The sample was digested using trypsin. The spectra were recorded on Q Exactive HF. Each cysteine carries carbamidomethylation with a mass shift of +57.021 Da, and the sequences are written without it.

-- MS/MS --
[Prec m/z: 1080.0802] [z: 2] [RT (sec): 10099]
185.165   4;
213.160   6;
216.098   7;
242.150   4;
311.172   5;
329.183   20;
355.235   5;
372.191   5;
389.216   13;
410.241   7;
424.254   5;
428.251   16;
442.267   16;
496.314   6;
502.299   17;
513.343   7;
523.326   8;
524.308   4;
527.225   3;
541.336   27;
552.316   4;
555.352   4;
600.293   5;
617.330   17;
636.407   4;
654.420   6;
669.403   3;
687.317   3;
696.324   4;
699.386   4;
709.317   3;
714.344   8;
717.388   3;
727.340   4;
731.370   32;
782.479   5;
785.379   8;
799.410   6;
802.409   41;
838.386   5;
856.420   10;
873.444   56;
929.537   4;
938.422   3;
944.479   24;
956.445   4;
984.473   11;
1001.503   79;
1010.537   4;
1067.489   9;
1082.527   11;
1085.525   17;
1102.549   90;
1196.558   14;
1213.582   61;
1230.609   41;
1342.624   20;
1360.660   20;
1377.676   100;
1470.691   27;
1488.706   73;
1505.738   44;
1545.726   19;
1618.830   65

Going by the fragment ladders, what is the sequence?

The precursor is at m/z 1080.0802, its charge is 2+, and its neutral mass is 2158.146 Da.

y series, read from the C-terminus, beginning at water plus a proton (19.018):
y? 389.216: +370.198 = an unresolved gap
y? 502.299: +113.083 = L/I
y? 617.330: +115.031 = D
y? 731.370: +114.040 = N
y? 802.409: +71.039 = A
y? 873.444: +71.035 = A
y? 944.479: +71.035 = A
y? 1001.503: +57.024 = G
y? 1102.549: +101.046 = T
y? 1230.609: +128.060 = Q
y? 1377.676: +147.067 = F
y? 1505.738: +128.062 = Q
y? 1618.830: +113.092 = L/I
Step from the last y ion to MH+: 540.32 = an unresolved gap

b series, reading in from the N-terminus, initial value a proton (1.007):
b2 213.160: +212.153 = a gap consistent with L/I + V
b4 428.251: +215.091 = a gap consistent with N + T, or Q + S
b5 541.336: +113.085 = L/I
b6 654.420: +113.084 = L/I
b7 782.479: +128.059 = Q

So far the sequence reads [gap 212.153][gap 215.091]LLQFQTGAAANDL[gap 370.198], with masses in place of the unread parts. I and L are not distinguished.

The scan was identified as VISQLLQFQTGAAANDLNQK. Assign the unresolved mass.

Gap 212.153 -> VI (212.152)
Gap 215.091 -> SQ (215.091)
Gap 370.198 -> NQK (370.196)
Whole peptide: calculated 2158.138 Da, measured 2158.146.

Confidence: 0.99
Peak annotations:
185.165 → a2+
213.160 → b2+
216.098 → int SQ
242.150 → int QL
311.172 → int ISQ-H2O
329.183 → int ISQ
355.235 → int QLL
372.191 → y3-NH3+
389.216 → y3+
410.241 → b4-H2O+
428.251 → b4+
442.267 → int ISQL
502.299 → y4+
513.343 → a5+
523.326 → b5-H2O+
524.308 → b5-NH3+
541.336 → b5+
617.330 → y5+
636.407 → b6-H2O+
654.420 → b6+
714.344 → y6-NH3+
731.370 → y6+
782.479 → b7+
785.379 → y7-NH3+
802.409 → y7+
856.420 → y8-NH3+
873.444 → y8+
944.479 → y9+
984.473 → y10-NH3+
1001.503 → y10+
1085.525 → y11-NH3+
1102.549 → y11+
1213.582 → y12-NH3+
1230.609 → y12+
1360.660 → y13-NH3+
1377.676 → y13+
1488.706 → y14-NH3+
1505.738 → y14+
1618.830 → y15+